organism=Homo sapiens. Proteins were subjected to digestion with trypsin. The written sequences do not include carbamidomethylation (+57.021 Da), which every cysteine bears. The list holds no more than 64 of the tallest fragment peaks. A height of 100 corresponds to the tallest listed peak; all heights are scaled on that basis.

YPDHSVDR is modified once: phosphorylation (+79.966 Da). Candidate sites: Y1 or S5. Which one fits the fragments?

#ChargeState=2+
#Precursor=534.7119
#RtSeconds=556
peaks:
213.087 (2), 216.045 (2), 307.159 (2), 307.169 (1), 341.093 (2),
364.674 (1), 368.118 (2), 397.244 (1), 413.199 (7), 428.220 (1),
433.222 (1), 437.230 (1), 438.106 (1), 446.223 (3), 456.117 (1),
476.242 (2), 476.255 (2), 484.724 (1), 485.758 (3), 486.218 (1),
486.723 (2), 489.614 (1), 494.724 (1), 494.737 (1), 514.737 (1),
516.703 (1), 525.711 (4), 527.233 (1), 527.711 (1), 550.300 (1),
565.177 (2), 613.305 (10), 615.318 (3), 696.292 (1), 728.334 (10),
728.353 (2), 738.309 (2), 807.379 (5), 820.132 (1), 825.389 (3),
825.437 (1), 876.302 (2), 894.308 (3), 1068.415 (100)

The modification is located at Y1, i.e. Y(ph)PDHSVDR. Ion evidence (y(7)^2 at 413.199, y(5) at 613.305 and y(6) at 728.334) fits Y1, not S5.

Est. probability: 0.99
Fragment matches: 1068.42 (parent) | 728.33 (y(6)) | 613.31 (y(5)) | 413.20 (y(7)^2) | 807.38 (y(7)-18) | 525.71 (parent-18^2) | 825.39 (y(7)) | 894.31 (b(7)) | 476.24 (y(4)) | 216.05 (a(1)) | 341.09 (b(2)) | 876.30 (b(7)-18) | 307.16 (y(5)^2) | 456.12 (b(3)) | 438.11 (b(3)-18) | 364.67 (y(6)^2)